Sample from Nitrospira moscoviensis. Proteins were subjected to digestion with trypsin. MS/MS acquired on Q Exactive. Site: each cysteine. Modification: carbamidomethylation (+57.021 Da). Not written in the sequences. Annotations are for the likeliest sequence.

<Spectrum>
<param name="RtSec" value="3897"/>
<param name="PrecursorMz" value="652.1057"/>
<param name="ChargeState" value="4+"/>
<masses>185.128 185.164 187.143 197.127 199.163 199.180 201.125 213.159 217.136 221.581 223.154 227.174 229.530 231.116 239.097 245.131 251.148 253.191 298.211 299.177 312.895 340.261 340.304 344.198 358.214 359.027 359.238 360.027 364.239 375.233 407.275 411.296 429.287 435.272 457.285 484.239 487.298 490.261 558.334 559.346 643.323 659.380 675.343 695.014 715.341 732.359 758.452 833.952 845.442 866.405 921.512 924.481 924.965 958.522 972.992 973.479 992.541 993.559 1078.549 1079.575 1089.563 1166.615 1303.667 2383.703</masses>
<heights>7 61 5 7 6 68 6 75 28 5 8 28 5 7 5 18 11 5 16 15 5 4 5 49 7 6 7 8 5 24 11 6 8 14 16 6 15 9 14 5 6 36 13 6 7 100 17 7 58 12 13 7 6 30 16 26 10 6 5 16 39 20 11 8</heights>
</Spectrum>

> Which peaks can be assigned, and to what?
a2+ 199.180
b2+ 227.174
b3+ 298.211
y3+ 359.238
b4+ 411.296
b8++ 429.287
int ALLH 435.272
int PVSAE 484.239
y4+ 487.298
y5+ 558.334
y12-H2O++ 643.323
y6+ 659.380
y7+ 758.452
b17-H2O++ 833.952
y17-NH3++ 866.405
y8+ 921.512
b18++ 924.481
y19++ 972.992
y9+ 992.541
y10+ 1079.575
y21-NH3++ 1089.563
y11+ 1166.615
y12+ 1303.667

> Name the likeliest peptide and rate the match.
IIALLHPVSAEASHSSAYVTAQAIR, confident, 99%
Probably co-isolated: IVMLLGNADSIR (2+, m/z 651.37): b2+ 213.159, b3+ 344.198, y3+ 375.233, b4+ 457.285, y4+ 490.261, y6+ 675.343, y7+ 732.359, y8+ 845.442, y9+ 958.522